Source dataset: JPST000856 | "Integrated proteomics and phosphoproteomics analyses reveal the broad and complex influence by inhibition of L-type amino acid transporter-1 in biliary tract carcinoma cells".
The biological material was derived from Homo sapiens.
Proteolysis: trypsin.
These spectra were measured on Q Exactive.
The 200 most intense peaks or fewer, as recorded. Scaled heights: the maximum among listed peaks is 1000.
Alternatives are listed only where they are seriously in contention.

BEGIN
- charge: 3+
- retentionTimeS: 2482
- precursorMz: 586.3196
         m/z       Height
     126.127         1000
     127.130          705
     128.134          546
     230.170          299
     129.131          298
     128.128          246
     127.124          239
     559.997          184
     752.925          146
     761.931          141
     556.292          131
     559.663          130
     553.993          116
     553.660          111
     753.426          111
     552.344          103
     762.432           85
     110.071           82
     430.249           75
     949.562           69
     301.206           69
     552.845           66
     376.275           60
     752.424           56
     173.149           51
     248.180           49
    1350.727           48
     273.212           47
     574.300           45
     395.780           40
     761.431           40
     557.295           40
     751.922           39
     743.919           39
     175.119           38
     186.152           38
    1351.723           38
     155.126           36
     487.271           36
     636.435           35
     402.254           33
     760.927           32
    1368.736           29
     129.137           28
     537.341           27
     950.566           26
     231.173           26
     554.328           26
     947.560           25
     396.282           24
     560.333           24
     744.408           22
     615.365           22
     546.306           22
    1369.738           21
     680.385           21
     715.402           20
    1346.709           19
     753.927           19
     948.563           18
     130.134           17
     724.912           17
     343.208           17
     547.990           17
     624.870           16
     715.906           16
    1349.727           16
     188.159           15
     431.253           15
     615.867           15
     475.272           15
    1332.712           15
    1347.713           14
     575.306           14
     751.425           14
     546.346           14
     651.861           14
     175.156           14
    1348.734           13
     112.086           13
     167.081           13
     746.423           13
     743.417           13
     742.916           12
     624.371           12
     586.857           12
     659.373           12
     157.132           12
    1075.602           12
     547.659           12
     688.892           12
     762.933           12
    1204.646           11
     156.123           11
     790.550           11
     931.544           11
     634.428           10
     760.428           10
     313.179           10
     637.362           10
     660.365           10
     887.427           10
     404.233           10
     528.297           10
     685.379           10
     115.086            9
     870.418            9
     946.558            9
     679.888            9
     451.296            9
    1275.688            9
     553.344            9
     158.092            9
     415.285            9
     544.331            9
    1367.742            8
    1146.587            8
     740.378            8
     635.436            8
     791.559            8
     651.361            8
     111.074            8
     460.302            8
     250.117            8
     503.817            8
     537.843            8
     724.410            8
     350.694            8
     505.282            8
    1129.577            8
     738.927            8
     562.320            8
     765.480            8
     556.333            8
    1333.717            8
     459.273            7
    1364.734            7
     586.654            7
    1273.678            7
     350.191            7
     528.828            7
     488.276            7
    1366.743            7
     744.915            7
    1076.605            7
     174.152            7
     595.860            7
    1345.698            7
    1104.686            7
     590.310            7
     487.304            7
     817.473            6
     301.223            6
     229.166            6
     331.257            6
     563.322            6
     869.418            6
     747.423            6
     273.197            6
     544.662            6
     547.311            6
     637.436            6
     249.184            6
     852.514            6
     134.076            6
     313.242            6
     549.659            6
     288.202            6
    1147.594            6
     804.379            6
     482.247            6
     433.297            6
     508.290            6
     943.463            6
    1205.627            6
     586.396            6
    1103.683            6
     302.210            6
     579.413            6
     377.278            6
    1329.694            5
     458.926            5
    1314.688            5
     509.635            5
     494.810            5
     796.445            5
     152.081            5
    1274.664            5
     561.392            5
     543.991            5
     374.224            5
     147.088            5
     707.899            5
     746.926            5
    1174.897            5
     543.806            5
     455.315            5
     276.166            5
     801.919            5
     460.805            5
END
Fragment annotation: y1 at 376.28; y3 at 790.55; y3^2+ at 395.78; y4^2+ at 460.30; y5^2+ at 503.82; y6 at 1103.68; y6^2+ at 552.34; b1 at 301.21; b2 at 430.25; b3 at 487.27; y4-H2O^2+ at 451.30; y5-H2O^2+ at 494.81; y8-H3PO4^2+ at 615.37; y9-H3PO4^2+ at 679.89; b4-H3PO4 at 556.29; b6-H3PO4 at 740.38; b7-H3PO4 at 869.42; a1 at 273.21; a2 at 402.25; a3 at 459.27; p-H3PO4^3+ at 553.66; int. EGK[+229.1629] at 544.33; whole tag at 230.17; tag reporter at 126.13; tag reporter at 127.12; tag reporter at 127.13; tag reporter at 128.13; tag reporter at 128.13; tag reporter at 129.13; tag reporter at 129.14; tag reporter at 130.13; whole tag iso1 at 231.17; b1 iso1 at 302.21; y1 iso1 at 377.28; y3^2+ iso1 at 396.28; b2 iso1 at 431.25; y4^2+ iso1 at 460.81; b3 iso1 at 488.28; y6^2+ iso1 at 552.85; y6^2+ iso2 at 553.34; p-H3PO4^3+ iso1 at 553.99; p-H3PO4^3+ iso2 at 554.33; b4-H3PO4 iso1 at 557.30; y8-H3PO4^2+ iso1 at 615.87; y3 iso1 at 791.56; y6 iso1 at 1104.69
Peptide: [+229.1629]-AEGS[+79.9663]PSEGK[+229.1629]K[+229.1629]
Reliability: 98%
Modifications: a TMT 6/10/11-plex tag on the N-terminus, phosphorylation on S4, a TMT 6/10/11-plex tag on K9 and a TMT 6/10/11-plex tag on K10 | Elemental formula: C64[13C]12H129N15[15N]3O26P | Calculated mass: 1755.9377 Da | Bonds covered: 8 of 9 | Observed mass: 1755.937 Da